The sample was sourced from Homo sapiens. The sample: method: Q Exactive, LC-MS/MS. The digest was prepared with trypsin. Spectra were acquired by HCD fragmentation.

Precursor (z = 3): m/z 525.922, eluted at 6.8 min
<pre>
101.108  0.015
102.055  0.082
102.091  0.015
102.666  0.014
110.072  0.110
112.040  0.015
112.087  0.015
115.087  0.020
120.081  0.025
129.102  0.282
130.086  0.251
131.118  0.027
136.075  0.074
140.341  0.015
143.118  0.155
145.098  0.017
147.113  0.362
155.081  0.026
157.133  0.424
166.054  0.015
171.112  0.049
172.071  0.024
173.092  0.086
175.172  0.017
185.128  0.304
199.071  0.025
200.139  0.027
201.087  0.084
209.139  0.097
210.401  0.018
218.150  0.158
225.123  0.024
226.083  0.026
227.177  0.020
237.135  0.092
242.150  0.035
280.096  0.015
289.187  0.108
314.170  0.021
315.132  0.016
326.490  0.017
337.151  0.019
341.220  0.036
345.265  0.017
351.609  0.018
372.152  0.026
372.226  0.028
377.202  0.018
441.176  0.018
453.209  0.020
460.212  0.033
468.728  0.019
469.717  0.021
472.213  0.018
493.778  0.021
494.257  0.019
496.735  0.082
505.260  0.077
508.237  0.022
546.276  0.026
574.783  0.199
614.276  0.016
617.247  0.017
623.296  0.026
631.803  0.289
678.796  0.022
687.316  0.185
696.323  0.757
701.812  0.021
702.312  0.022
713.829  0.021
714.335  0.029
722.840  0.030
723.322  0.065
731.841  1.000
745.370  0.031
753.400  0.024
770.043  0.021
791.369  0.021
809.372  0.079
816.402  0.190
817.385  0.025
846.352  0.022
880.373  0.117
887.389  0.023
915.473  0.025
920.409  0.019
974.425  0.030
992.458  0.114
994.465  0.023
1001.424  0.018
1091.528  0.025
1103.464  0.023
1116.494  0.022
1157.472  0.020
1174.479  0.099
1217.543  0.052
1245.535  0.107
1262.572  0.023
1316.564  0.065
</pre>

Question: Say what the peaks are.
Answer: 101.108 imm K, 102.055 imm E, 112.087 imm R-NH3, 129.102 y1-H2O, 130.086 y1-NH3, 145.098 y3^2, 147.113 y1, 157.133 a2, 172.071 int NG, 173.092 int AE-CO, 185.128 b2, 200.139 y2-H2O, 201.087 int AE, 218.150 y2, 289.187 y3, 314.170 b3, 315.132 int AEN, 372.152 int AENG, 496.735 y9^2, 505.260 y5, 546.276 y10^2, 574.783 y11^2, 623.296 y12-NH3^2, 631.803 y12^2, 687.316 y13-H2O^2, 696.323 y13^2, 722.840 y14-H2O^2, 723.322 y14-NH3^2, 731.841 y14^2, 992.458 y9, 1091.528 y10

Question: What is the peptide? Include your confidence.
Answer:
1) IAENGVSERDSEAAK: high

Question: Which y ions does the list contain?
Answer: y1, y2, y3, y5, y9, y10, y11, y12, y13 and y14.

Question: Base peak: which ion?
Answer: The ion y14^2 accounts for m/z 731.841: the last 14 residues (AENGVSERDSEAAK), charge 2+.

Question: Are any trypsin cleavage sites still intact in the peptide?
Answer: Yes, 1: after R9.

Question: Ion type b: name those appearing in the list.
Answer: b2 and b3.